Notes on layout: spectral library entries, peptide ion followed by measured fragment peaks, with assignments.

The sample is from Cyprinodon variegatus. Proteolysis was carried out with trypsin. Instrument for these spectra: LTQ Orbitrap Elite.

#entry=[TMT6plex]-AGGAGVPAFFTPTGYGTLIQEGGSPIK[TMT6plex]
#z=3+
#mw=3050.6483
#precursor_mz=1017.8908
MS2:
> 120.081 238 [F immonium]
> 133.086 53
> 136.075 51 [Y immonium]
> 141.102 35 [PA-CO internal]
> 169.097 74 [PA internal]
> 171.113 63 [TP-CO internal]
> 181.097 33 [TP-H2O internal]
> 199.107 36 [TP internal]
> 230.170 140 [tag ion]
> 238.119 66 [PTG-H2O internal]
> 251.248 164
> 255.248 267
> 255.261 182
> 256.129 55 [PTG internal]
> 257.255 81
> 257.268 75
> 261.269 64
> 267.148 28
> 288.170 31
> 301.207 45 [b1]
> 316.165 84 [PAF internal]
> 321.692 43
> 358.228 35 [b2]
> 376.276 267 [y1]
> 391.197 71
> 415.250 36 [b3]
> 419.192 35 [PTGY internal]
> 458.291 46 [a4]
> 476.212 33 [PTGYG internal]
> 486.287 78 [b4]
> 489.359 33 [y2]
> 543.308 467 [b5]
> 559.249 105
> 586.412 451 [y3]
> 614.381 429 [a6]
> 641.377 37
> 642.377 1000 [b6]
> 644.337 31
> 655.432 28 [y4-H2O]
> 662.350 41
> 672.335 30
> 673.443 51 [y4]
> 690.341 33
> 730.463 55 [y5]
> 769.473 41 [y6-H2O]
> 782.470 79 [a8]
> 787.488 193 [y6]
> 810.466 402 [b8]
> 898.520 28 [y7-H2O]
> 916.529 122 [y7]
> 929.536 66 [a9]
> 957.537 305 [b9]
> 1026.575 39 [y8-H2O]
> 1027.566 50 [y8-NH3]
> 1044.588 124 [y8]
> 1104.606 83 [b10]
> 1157.671 43 [y9]
> 1161.640 44
> 1180.333 37
> 1205.654 125 [b11]
> 1488.510 29
> 1771.792 29
> 1836.927 32
> 1919.510 31
$$$$
Estimated confidence: very strong